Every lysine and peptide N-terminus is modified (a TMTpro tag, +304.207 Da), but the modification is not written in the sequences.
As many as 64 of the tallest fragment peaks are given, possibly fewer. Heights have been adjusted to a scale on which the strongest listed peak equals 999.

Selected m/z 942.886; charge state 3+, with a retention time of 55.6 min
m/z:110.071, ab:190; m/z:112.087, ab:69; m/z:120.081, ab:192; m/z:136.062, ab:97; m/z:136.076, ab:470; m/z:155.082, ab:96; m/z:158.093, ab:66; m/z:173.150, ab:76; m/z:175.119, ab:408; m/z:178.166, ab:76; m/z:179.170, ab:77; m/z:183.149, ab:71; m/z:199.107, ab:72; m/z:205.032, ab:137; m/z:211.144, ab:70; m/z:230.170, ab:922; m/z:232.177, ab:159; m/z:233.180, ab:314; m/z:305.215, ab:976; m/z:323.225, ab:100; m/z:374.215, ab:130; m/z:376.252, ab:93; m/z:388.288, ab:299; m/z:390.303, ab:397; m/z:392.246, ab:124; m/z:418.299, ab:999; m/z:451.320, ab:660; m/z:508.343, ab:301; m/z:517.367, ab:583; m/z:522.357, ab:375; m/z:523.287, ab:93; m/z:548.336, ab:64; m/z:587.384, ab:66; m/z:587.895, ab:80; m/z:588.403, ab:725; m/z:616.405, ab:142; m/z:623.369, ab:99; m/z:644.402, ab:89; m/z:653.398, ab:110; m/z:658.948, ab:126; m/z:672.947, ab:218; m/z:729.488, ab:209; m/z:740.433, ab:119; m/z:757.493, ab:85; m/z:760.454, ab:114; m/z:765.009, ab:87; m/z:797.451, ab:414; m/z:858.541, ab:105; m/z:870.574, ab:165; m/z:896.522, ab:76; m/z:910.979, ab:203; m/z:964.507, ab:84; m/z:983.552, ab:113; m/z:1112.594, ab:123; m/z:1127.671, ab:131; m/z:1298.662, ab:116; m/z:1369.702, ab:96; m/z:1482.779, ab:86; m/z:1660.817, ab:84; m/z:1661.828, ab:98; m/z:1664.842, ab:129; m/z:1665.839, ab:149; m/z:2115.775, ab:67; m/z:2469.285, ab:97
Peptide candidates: {"IVAPGKGILAADESVGSMAK": "confident, 99%"}
Explained intensity: 54%
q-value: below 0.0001
Protein match: Fructose-bisphosphate aldolase C (ALDOC, P09972)
Position in protein: 23-42
Taxon: Homo sapiens
Measured neutral mass: 2825.636 Da
Ions assigned:
m/z:110.071, ab:190, annotation:?; m/z:112.087, ab:69, annotation:?; m/z:120.081, ab:192, annotation:?; m/z:136.062, ab:97, annotation:?; m/z:136.076, ab:470, annotation:?; m/z:155.082, ab:96, annotation:PG internal; m/z:158.093, ab:66, annotation:?; m/z:173.150, ab:76, annotation:?; m/z:175.119, ab:408, annotation:?; m/z:178.166, ab:76, annotation:?; m/z:179.170, ab:77, annotation:?; m/z:183.149, ab:71, annotation:?; m/z:199.107, ab:72, annotation:?; m/z:205.032, ab:137, annotation:?; m/z:211.144, ab:70, annotation:?; m/z:230.170, ab:922, annotation:?; m/z:232.177, ab:159, annotation:?; m/z:233.180, ab:314, annotation:?; m/z:305.215, ab:976, annotation:tag ion; m/z:323.225, ab:100, annotation:?; m/z:374.215, ab:130, annotation:?; m/z:376.252, ab:93, annotation:?; m/z:388.288, ab:299, annotation:?; m/z:390.303, ab:397, annotation:a1; m/z:392.246, ab:124, annotation:?; m/z:418.299, ab:999, annotation:b1; m/z:451.320, ab:660, annotation:y1; m/z:508.343, ab:301, annotation:?; m/z:517.367, ab:583, annotation:b2; m/z:522.357, ab:375, annotation:y2; m/z:523.287, ab:93, annotation:?; m/z:548.336, ab:64, annotation:?; m/z:587.384, ab:66, annotation:PGK internal; m/z:587.895, ab:80, annotation:b6^2+; m/z:588.403, ab:725, annotation:b3; m/z:616.405, ab:142, annotation:b7^2+; m/z:623.369, ab:99, annotation:?; m/z:644.402, ab:89, annotation:PGKG internal; m/z:653.398, ab:110, annotation:y3; m/z:658.948, ab:126, annotation:?; m/z:672.947, ab:218, annotation:b8^2+; m/z:729.488, ab:209, annotation:b9^2+; m/z:740.433, ab:119, annotation:y4; m/z:757.493, ab:85, annotation:PGKGI internal; m/z:760.454, ab:114, annotation:?; m/z:765.009, ab:87, annotation:b10^2+; m/z:797.451, ab:414, annotation:y5; m/z:858.541, ab:105, annotation:?; m/z:870.574, ab:165, annotation:PGKGIL internal; m/z:896.522, ab:76, annotation:y6; m/z:910.979, ab:203, annotation:?; m/z:964.507, ab:84, annotation:?; m/z:983.552, ab:113, annotation:y7; m/z:1112.594, ab:123, annotation:y8; m/z:1127.671, ab:131, annotation:?; m/z:1298.662, ab:116, annotation:y10; m/z:1369.702, ab:96, annotation:y11; m/z:1482.779, ab:86, annotation:y12; m/z:1660.817, ab:84, annotation:?; m/z:1661.828, ab:98, annotation:?; m/z:1664.842, ab:129, annotation:?; m/z:1665.839, ab:149, annotation:?; m/z:2115.775, ab:67, annotation:?; m/z:2469.285, ab:97, annotation:?

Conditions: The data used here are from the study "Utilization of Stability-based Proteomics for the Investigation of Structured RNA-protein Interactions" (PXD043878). The sample originates from Homo sapiens. The sample: strain: LNCaP; material: nuclear lysate. The protein sample was treated with trypsin for digestion. Measured on Orbitrap Exploris 480 (HCD).